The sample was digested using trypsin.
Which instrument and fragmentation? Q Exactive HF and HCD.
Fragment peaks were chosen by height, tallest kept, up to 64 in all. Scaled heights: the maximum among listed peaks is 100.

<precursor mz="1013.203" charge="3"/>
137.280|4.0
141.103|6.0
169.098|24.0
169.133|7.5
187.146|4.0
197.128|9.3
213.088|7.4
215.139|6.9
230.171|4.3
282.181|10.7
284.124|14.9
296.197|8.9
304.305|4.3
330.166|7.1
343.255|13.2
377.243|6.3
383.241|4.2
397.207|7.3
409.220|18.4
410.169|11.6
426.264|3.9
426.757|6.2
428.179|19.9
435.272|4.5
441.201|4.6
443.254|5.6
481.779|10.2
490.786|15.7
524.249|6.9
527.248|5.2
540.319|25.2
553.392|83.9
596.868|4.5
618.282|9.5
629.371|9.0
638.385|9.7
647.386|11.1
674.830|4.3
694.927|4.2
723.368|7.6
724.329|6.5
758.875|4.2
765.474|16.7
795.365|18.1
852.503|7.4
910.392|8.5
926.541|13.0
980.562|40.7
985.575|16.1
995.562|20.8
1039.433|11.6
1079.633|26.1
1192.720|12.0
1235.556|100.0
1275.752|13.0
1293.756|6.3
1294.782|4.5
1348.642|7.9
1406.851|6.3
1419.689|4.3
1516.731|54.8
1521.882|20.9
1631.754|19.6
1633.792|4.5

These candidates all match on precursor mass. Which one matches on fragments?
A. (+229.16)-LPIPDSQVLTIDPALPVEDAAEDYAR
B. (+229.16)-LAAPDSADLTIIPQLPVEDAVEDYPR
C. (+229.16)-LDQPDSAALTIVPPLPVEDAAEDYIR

A fits best. Looking at matched b and y ions, we get 24 for A, 1 for B and 1 for C.

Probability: 0.99
Explained peaks: 141.103: int(PA-CO), 169.098: int(PA), 169.133: int(PV-CO), 187.146: int(LT-CO), 197.128: int(PV), 213.088: int(PD), 215.139: int(LT), 230.171: tag ion, 282.181: int(PAL), 284.124: int(DPA), 330.166: int(TID), 343.255: b1, 397.207: int(IDPA), 409.220: y3, 428.179: int(PDSQ), 441.201: int(PVED), 443.254: int(LTID), 524.249: y4, 527.248: int(PDSQV), 553.392: b3, 618.282: y11++, 674.830: y12++, 724.329: y6, 758.875: y14++, 765.474: b5, 795.365: y7, 852.503: b6, 910.392: y8, 980.562: b7, 1039.433: y9, 1079.633: b8, 1192.720: b9, 1235.556: y11, 1275.752: b10-H2O, 1293.756: b10, 1348.642: y12, 1406.851: b11, 1419.689: y13, 1516.731: y14, 1521.882: b12, 1631.754: y15